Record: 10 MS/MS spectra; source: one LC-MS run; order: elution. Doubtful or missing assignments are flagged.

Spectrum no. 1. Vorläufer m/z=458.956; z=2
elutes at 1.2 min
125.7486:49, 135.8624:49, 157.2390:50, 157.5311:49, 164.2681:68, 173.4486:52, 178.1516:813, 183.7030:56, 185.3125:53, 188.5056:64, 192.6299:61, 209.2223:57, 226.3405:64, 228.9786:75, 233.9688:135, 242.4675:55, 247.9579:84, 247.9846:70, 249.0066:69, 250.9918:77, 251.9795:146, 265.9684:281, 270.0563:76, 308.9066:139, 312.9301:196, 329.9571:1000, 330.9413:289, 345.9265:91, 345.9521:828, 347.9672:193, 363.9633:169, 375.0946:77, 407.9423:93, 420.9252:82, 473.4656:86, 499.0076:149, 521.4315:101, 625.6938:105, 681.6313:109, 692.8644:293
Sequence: not identified

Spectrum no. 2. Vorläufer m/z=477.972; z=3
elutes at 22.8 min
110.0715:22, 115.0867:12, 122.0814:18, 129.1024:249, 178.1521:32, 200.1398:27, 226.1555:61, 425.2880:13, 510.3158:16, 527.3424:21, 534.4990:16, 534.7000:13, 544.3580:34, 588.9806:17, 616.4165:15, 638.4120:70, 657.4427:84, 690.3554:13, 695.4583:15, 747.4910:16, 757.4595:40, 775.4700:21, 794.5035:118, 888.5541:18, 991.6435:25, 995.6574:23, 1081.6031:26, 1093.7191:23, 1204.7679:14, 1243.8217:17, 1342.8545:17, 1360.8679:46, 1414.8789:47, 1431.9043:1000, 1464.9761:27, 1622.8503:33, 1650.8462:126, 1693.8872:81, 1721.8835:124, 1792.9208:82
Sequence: ARGPKKHLKRVAA - 0.99
Matched peaks: 544.36: y5, 657.44: y6, 794.50: y7, 1204.77: y11, 1360.87: y12, 510.32: b5, 638.41: b6, 775.47: b7, 888.55: b8, 1342.85: b12, 757.46: b7-H2O, 1431.90: prec, 110.07: imm H

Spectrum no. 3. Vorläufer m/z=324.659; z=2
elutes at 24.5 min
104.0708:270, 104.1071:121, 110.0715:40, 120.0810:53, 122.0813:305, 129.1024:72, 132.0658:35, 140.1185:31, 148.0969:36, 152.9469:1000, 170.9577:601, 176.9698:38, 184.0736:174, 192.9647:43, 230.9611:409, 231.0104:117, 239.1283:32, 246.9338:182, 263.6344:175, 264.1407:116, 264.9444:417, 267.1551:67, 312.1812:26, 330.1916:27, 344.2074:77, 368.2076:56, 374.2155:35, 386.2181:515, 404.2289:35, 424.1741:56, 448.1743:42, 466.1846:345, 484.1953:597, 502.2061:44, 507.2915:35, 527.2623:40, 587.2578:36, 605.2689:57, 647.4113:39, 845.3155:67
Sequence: no peptide assigned

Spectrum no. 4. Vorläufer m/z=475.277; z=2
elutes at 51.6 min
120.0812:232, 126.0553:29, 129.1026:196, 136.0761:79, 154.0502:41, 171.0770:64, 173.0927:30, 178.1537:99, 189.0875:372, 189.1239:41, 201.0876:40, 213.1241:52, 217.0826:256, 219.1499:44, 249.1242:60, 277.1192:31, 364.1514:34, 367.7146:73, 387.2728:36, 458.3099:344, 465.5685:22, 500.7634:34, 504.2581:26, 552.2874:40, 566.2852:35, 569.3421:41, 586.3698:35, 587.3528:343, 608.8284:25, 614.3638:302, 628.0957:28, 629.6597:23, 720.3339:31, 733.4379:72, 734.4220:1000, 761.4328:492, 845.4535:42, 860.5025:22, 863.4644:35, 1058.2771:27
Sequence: unidentified

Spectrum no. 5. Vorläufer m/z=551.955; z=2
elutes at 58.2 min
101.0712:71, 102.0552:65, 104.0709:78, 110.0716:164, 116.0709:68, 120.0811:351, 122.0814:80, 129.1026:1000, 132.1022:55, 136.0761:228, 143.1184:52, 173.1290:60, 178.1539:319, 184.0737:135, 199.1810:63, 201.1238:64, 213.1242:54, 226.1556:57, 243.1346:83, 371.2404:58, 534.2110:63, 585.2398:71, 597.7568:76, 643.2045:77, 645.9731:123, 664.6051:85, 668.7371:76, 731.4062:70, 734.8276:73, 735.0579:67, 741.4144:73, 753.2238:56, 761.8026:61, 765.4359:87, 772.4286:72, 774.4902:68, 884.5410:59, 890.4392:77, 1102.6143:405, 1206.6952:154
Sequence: unknown

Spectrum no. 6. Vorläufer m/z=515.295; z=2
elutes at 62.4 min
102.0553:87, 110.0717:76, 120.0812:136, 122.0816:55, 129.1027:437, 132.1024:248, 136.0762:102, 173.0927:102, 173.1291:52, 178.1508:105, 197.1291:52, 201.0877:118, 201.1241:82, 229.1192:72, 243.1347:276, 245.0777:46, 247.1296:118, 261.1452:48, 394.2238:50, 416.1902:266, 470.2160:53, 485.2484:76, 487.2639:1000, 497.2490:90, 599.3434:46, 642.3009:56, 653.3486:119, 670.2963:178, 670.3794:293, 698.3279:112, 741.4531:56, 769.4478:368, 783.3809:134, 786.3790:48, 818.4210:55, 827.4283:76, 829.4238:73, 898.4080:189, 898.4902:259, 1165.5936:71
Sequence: KILDEAVEL - 0.90
Matched peaks: 132.10: y1, 261.15: y2, 599.34: b5, 670.38: b6, 769.45: b7, 898.49: b8, 243.13: y2-H2O, 653.35: b6-NH3, 741.45: a7, 102.06: imm E

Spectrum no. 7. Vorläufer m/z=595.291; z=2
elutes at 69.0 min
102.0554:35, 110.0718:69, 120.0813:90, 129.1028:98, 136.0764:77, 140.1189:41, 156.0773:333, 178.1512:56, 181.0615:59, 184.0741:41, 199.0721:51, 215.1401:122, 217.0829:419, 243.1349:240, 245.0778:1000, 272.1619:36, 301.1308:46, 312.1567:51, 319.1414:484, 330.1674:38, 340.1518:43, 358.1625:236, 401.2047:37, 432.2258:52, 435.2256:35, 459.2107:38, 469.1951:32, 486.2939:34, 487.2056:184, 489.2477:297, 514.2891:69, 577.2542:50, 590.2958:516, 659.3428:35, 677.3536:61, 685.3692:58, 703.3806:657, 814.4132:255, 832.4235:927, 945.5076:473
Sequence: no confident match

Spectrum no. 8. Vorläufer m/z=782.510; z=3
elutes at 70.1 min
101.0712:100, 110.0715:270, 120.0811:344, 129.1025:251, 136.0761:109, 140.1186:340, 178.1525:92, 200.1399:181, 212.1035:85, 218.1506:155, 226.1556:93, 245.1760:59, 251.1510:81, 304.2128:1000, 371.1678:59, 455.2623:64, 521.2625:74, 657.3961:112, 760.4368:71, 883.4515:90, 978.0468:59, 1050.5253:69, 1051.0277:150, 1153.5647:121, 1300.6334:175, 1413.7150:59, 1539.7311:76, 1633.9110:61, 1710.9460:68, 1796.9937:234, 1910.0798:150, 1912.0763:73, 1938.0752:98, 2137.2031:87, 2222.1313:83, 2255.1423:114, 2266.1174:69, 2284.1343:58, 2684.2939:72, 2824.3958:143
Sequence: no reliable match

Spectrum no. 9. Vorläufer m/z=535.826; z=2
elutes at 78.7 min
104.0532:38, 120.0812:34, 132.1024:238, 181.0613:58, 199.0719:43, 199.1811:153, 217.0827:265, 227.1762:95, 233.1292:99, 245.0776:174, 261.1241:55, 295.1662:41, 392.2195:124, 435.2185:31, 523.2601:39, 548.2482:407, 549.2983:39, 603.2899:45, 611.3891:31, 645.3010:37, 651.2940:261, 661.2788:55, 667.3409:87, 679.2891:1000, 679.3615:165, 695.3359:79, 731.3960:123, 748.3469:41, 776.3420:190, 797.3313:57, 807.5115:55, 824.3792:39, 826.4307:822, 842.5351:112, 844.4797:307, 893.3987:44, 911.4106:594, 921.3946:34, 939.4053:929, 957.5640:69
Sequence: LLIDELNKL - 0.80; something else - 0.20
Matched peaks: 132.10: y1, 731.40: y6, 844.48: y7, 957.56: y8, 227.18: b2, 199.18: a2
Probable co-eluting peptide: DEFRMPYL, charge 2, m/z 535.75; its peaks: 245.08: b2, 295.17: y2, 392.22: y3, 523.26: y4, 548.25: b4, 679.29: b5, 679.36: y5, 776.34: b6, 826.43: y6, 939.41: b7

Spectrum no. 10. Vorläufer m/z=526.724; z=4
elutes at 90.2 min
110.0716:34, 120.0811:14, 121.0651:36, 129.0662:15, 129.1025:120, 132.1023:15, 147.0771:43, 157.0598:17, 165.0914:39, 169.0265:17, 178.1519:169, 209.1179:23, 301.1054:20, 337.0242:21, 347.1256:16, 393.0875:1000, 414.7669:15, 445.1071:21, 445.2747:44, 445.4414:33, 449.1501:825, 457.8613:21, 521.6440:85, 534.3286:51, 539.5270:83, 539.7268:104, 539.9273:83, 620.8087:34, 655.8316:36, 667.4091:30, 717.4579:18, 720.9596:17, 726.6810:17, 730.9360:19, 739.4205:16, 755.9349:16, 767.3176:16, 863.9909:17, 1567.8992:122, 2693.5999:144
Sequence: no reliable match

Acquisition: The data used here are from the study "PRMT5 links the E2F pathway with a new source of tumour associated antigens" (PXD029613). Material from Homo sapiens was analysed. Immunopeptidomics of HLA class I peptides from HCT116 colon cancer cells treated with the PRMT5 inhibitor T1-44 or DMSO vehicle. The aim is to find retained-intron-derived peptides presented on MHC class I after PRMT5 inhibition. The peptides under study were measured in the absence of a protease digestion step. Acquired on Orbitrap Fusion Lumos.